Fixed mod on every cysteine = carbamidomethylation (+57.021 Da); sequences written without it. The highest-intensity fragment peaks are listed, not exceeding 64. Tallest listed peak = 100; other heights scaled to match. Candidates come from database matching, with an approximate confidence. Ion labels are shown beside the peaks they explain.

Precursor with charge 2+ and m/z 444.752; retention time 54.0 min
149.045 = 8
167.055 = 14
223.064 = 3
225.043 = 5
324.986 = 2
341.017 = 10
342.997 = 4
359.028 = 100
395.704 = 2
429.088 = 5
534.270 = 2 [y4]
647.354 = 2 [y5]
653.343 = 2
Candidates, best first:
  AGLLCLNK, 0.90
Modified residues: only the fixed ones
Elemental formula: C38H69N11O11S
Monoisotopic mass: 887.4899 Da
Measured neutral mass: 887.489 Da
Order taken from the database: A1-L3, C5-K8

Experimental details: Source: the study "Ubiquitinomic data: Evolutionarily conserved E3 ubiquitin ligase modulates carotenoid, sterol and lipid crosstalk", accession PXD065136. Taxon: Phaffia rhodozyma. Sample conditions: strain: CBS 6938; genotype: wild type; material: cells; time: 12 h culture; extract: K-ε-GG ubiquitin remnant peptide enrichment. Proteolysis was carried out with trypsin. The instrument in this experiment was Q Exactive HF-X; ions were fragmented by HCD.